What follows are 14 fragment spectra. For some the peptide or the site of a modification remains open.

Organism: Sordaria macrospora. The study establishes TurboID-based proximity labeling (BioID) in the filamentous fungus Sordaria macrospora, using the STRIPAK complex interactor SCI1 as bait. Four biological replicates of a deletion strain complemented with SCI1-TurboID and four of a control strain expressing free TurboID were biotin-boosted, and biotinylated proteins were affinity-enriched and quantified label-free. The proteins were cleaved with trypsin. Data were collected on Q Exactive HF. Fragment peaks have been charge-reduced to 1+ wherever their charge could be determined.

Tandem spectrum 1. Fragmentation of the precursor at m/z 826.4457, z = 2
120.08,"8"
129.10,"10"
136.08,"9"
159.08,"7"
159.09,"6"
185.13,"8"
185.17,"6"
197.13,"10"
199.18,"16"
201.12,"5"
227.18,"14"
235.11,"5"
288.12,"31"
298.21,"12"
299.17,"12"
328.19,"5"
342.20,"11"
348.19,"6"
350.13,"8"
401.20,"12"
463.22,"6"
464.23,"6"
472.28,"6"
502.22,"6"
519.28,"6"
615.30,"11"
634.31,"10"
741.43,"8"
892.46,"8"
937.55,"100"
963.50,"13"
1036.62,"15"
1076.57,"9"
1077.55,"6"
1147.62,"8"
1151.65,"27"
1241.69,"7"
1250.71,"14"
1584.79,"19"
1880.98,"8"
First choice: LLDYALAVETVTTS(fo)K, probability 35%; alternatively LLDYALAVETVT(fo)TSK, probability 20%; alternatively LLDYALAVETVTT(fo)SK, probability 20%
Interpreted peaks, assuming the first:
y4	464.23
y8	892.46
y9	963.50
y11	1147.62
b2	227.18
b3	342.20
y1-H2O	129.10
a2	199.18
imm(Y)	136.08

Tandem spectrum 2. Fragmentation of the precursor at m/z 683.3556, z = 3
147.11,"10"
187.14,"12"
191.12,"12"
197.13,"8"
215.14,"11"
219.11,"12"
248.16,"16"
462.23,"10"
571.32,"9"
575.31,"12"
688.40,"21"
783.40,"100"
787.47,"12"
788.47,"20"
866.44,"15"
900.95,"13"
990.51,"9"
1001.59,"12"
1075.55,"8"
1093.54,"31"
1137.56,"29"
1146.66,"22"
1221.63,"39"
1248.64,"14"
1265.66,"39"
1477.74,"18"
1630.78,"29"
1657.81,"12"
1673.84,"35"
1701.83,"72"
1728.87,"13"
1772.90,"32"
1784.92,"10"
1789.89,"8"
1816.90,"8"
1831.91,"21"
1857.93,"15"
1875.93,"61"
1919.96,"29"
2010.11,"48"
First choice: no confident match

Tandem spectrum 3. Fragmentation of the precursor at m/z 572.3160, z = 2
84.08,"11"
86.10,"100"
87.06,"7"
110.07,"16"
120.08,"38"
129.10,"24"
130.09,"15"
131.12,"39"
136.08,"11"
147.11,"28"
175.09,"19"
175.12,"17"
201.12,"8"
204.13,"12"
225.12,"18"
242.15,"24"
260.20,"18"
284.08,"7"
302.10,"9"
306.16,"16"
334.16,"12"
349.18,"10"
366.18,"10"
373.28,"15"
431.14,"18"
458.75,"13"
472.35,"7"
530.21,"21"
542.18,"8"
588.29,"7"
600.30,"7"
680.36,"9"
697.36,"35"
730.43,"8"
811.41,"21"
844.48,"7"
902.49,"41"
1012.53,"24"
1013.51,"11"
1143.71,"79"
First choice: LQD(cam)EEVILK, probability 70%
Interpreted peaks:
y1	147.11
y2	260.20
y3	373.28
y4	472.35
y6	730.43
y7	902.49
b2	242.15
y1-H2O	129.10
y1-NH3	130.09
y8-H2O	1012.53
y8-NH3	1013.51
b2-NH3	225.12
internal-D(cam)EE	431.14
internal-D(cam)EEV	530.21
imm(K-NH3)	84.08
imm(L/I)	86.10

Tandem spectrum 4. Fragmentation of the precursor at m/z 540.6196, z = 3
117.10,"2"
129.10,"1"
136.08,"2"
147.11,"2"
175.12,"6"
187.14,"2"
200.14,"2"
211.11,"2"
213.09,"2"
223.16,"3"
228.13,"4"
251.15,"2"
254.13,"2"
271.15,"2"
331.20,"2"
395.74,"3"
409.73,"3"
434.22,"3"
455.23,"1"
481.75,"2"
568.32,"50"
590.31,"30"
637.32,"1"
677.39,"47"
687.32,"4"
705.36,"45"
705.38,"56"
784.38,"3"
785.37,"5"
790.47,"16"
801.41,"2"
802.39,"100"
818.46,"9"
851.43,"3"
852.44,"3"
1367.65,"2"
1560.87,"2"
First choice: NRPSLHIPN(deam)GVC(cam)VR, probability 90%
Modifications: deamidation on N9 and carbamidomethylation on C12
Mass error: +0.5 ppm
Explained intensity: 79%
Interpreted peaks:
y1	175.12
y3	434.22
y5	590.31
y7	802.39
b2	271.15
b4	455.23
b5	568.32
b6	705.38
b7	818.46
b7^2+	409.73
y7-NH3	785.37
b2-NH3	254.13
a6	677.39
a7	790.47
internal-PN(deam)	213.09
internal-LH-CO	223.16
internal-LH	251.15

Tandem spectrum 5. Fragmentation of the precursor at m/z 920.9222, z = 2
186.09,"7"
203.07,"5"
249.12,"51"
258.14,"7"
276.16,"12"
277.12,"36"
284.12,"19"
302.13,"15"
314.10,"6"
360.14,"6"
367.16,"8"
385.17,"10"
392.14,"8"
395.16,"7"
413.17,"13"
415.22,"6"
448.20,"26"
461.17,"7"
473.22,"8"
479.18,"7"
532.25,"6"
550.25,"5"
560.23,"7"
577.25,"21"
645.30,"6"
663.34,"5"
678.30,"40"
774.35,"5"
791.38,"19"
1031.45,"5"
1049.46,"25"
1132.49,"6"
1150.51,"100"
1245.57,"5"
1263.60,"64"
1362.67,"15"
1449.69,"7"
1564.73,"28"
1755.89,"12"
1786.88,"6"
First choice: FEN(deam)SVITEEITEGDEK, probability 99%
Modifications: deamidation on N3
Mass error: +2.0 ppm
Explained intensity: 84%
Protein: Biotin carboxylase (SMACR_09567, A0A8S8ZG96)
Interpreted peaks:
y2	276.16
y4	448.20
y5	577.25
y6	678.30
y7	791.38
y9	1049.46
y10	1150.51
y11	1263.60
y12	1362.67
y13	1449.69
y14	1564.73
b2	277.12
b3	392.14
b4	479.18
y2-H2O	258.14
y9-H2O	1031.45
y10-H2O	1132.49
b4-H2O	461.17
b5-H2O	560.23
a2	249.12
internal-N(deam)S	203.07
internal-N(deam)SV-H2O	284.12
internal-N(deam)SV	302.13
internal-TEE	360.14
internal-N(deam)SVI	415.22
internal-ITEE	473.22

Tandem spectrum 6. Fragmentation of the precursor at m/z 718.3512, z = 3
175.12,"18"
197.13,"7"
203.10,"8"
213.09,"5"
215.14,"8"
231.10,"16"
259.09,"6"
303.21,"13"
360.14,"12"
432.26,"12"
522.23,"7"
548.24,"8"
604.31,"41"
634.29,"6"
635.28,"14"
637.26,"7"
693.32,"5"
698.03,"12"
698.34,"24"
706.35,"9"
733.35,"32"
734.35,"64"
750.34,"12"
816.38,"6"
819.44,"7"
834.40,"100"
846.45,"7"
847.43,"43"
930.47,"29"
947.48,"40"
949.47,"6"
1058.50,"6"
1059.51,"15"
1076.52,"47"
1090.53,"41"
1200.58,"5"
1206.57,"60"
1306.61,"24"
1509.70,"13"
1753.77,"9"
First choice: RFEN(deam)SVITEEITEGDEKR, probability 90%
Modifications: deamidation on N4
Mass error: +1.6 ppm
Explained intensity: 81%
Protein: Biotin carboxylase (SMACR_09567, A0A8S8ZG96)
Interpreted peaks:
y1	175.12
y2	303.21
y3	432.26
y5	604.31
y6	733.35
y7	834.40
y8	947.48
y9	1076.52
y11	1306.61
b4	548.24
b5	635.28
b6	734.35
b7	847.43
b10	1206.57
y7-H2O	816.38
y9-H2O	1058.50
b8-H2O	930.47
b9-H2O	1059.51
a6	706.35
a7	819.44
internal-IT-H2O	197.13
internal-TE-CO	203.10
internal-TE-H2O	213.09
internal-IT	215.14
internal-TE	231.10
internal-EE	259.09
internal-TEE	360.14

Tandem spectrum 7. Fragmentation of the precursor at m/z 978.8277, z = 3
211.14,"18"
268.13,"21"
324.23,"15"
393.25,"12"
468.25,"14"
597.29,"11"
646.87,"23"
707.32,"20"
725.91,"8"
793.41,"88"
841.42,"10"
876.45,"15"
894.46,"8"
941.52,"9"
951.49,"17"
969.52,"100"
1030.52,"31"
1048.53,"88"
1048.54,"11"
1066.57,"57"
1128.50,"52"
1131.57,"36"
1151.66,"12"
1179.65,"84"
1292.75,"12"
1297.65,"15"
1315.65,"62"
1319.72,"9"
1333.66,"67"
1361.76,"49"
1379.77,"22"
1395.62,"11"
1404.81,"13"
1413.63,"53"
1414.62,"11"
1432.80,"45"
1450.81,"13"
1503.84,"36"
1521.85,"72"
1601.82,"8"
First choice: KLGHSEFGLPILSAAPST(ph)PGTPVESSFK, probability 55%; alternatively KLGHSEFGLPILSAAPSTPGT(ph)PVESSFK, probability 35%; alternatively KLGHSEFGLPILSAAPS(ph)TPGTPVESSFK, probability 5%
Protein: Biotin carboxylase (SMACR_09567, A0A8S8ZG96)
Interpreted peaks, assuming the first:
y4	468.25
y5	597.29
y7	793.41
y8	894.46
y10	1048.53
y13	1413.63
y13^2+	707.32
b9	969.52
b10	1066.57
b11	1179.65
b12	1292.75
b12^2+	646.87
b13	1379.77
b14	1450.81
b14^2+	725.91
b15	1521.85
y8-H2O	876.45
y10-H2O	1030.52
y11-H3PO4	1131.57
y13-H3PO4	1315.65
y13-H2O	1395.62
b13-H2O	1361.76
b14-H2O	1432.80
b15-H2O	1503.84
a11	1151.66
internal-LP	211.14
internal-LPI	324.23

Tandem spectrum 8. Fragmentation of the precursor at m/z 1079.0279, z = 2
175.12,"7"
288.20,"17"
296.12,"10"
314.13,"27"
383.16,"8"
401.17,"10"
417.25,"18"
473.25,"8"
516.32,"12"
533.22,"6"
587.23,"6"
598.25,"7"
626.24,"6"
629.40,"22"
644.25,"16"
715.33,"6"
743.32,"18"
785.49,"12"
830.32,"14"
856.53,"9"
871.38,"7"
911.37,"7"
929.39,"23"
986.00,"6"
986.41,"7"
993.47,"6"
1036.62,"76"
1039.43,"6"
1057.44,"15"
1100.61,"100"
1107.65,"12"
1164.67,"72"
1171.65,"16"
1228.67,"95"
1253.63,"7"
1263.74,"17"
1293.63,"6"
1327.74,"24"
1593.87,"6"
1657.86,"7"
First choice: ADPTDSS(fo)QVGAPM(ox)AGVLVELR, probability 80%; alternatively ADPTDS(fo)SQVGAPM(ox)AGVLVELR, probability 5%
Protein: Pyruvate carboxylase (SMACR_05967, A0A8S8ZUM7)
Interpreted peaks, assuming the first:
y1	175.12
y2	288.20
y3	417.25
y4	516.32
y5	629.40
y7	785.49
y8	856.53
y10	1100.61
y11	1171.65
y12	1228.67
y13	1327.74
y16	1657.86
y19^2+	986.00
b6	587.23
b8	830.32
b9	929.39
b10	986.41
b11	1057.44
y10-CH4SO	1036.62
y11-CH4SO	1107.65
y12-CH4SO	1164.67
y13-CH4SO	1263.74
y16-CH4SO	1593.87
b9-H2O	911.37
b11-H2O	1039.43
internal-DPT-H2O	296.12
internal-DPT	314.13
internal-PTDS	401.17
internal-PTDSS(fo)Q	644.25

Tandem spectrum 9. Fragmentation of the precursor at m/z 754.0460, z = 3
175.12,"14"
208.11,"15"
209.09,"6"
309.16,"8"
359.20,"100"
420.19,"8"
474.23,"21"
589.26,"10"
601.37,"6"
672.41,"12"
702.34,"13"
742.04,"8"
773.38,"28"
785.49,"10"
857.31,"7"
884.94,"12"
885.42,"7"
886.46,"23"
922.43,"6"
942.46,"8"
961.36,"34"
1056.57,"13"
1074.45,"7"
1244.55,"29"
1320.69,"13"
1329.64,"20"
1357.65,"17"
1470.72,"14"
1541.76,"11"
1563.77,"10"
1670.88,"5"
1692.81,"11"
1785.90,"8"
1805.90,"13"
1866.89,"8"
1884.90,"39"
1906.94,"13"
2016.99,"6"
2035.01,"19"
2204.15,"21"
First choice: QPGATLEAGDILGILALDDPSR + a potassium ion in place of a proton (+37.956 Da) (site open), probability 90%
Protein: Biotin carboxylase (SMACR_09567, A0A8S8ZG96)
Interpreted peaks:
y1	175.12
y3	359.20
y4	474.23
y5	589.26
y6	702.34
y7	773.38
y8	886.46
y10	1056.57
y15	1563.77
y16	1692.81
y17	1805.90
y18	1906.94
y20	2035.01
y20-H2O	2016.99
b2-H2O	208.11
b2-NH3	209.09
b10-NH3	961.36
b11-NH3	1074.45
b13-NH3	1244.55
b14-NH3	1357.65
b15-NH3	1470.72
b16-NH3	1541.76
b19-NH3	1884.90

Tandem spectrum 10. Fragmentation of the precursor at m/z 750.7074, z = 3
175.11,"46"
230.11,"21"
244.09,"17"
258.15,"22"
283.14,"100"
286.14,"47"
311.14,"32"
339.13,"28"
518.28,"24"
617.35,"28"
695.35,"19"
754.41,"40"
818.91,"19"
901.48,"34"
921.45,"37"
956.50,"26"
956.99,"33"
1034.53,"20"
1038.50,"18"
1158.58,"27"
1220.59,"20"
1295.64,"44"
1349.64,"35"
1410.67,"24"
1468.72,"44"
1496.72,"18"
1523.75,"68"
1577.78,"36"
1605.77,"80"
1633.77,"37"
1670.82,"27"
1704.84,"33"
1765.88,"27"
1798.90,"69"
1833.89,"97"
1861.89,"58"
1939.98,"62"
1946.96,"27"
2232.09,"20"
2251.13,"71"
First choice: (fo)-YFLSRPEIGEEFHVELEK, probability 55%; alternatively YFLS(fo)RPEIGEEFHVELEK, probability 20%
Interpreted peaks, assuming the first:
y4	518.28
y5	617.35
y6	754.41
y7	901.48
y15	1798.90
y16^2+	956.50
b2	339.13
b5	695.35
b7	921.45
b8	1034.53
b10	1220.59
b11	1349.64
b12	1496.72
b13	1633.77
b15	1861.89
y2-H2O	258.15
a2	311.14
a12	1468.72
a13	1605.77
a15	1833.89
y16^2+ iso1	956.99

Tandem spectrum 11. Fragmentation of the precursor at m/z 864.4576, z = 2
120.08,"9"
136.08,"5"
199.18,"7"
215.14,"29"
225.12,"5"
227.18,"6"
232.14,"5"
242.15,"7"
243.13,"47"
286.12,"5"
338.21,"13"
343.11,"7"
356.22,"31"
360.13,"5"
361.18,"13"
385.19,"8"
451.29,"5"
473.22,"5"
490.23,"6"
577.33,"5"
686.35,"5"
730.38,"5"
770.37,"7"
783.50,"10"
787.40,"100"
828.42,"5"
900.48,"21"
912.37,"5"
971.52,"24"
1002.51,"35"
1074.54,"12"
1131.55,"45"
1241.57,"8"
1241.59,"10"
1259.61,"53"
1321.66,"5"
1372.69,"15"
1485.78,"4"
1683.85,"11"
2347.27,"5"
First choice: EILIQC(cam)ALPSLEE(cam)R, probability 35%
Interpreted peaks:
y2	361.18
y3	490.23
y6	787.40
y7	900.48
y8	971.52
y9	1131.55
y10	1259.61
y11	1372.69
y12	1485.78
b2	243.13
b3	356.22
b7	828.42
y6-NH3	770.37
y10-H2O	1241.59
b2-H2O	225.12
b3-H2O	338.21
b4-H2O	451.29
a2	215.14
internal-IL-CO	199.18
internal-IL	227.18
internal-IQ	242.15
internal-QC(cam)A	360.13
internal-IQC(cam)A	473.22

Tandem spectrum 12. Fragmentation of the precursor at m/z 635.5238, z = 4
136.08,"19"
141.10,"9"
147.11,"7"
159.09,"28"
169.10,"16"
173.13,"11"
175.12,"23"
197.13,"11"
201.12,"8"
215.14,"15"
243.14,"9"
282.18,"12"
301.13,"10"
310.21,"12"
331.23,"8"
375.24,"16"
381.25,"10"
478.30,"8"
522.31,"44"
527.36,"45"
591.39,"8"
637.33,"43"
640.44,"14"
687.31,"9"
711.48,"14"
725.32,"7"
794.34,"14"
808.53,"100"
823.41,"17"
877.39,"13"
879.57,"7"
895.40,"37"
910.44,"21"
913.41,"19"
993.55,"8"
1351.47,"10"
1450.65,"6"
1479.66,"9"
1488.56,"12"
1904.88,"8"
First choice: IEYHADDTDSPSFLSWDFSLR plus a calcium ion in place of two protons (+37.947 Da), site not determined, probability 40%
Interpreted peaks:
y1	175.12
y3	375.24
y4	522.31
y5	637.33
y6	823.41
y7	910.44
b2	243.14
b12-H2O	1351.47
a2	215.14
imm(Y)	136.08
imm(W)	159.09

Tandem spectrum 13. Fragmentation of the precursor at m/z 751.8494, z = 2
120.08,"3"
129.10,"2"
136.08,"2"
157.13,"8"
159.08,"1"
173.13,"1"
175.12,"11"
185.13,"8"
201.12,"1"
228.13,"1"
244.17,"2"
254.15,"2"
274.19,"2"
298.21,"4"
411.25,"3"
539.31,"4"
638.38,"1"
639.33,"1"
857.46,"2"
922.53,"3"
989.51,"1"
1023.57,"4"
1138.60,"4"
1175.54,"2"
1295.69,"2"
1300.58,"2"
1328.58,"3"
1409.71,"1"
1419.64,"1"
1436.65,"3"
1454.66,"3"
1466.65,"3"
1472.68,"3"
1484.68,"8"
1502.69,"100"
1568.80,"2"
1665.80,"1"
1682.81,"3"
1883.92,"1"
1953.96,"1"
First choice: unidentified

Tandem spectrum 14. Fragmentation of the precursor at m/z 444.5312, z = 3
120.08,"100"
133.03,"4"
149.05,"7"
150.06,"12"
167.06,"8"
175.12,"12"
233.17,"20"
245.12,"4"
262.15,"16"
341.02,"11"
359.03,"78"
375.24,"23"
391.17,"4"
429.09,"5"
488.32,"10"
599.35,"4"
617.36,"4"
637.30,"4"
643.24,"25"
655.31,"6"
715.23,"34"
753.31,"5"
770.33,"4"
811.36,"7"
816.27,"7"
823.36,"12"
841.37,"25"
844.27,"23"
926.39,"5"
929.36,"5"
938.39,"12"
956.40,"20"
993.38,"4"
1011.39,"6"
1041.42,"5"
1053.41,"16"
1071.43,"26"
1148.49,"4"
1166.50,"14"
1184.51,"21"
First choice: FLDDADELLSR plus a calcium ion in place of two protons (+37.947 Da), site not determined, probability 90%
Protein: Biotin carboxylase (SMACR_09567, A0A8S8ZG96)
Interpreted peaks:
y1	175.12
y2	262.15
y3	375.24
y4	488.32
y5	617.36
y6	770.33
y7	841.37
y8	956.40
y9	1071.43
y10	1184.51
b6	715.23
b7	844.27
y2-NH3	245.12
y5-H2O	599.35
y6-NH3	753.31
y7-H2O	823.36
y8-H2O	938.39
y9-H2O	1053.41
y10-H2O	1166.50
a2	233.17
a7	816.27
imm(F)	120.08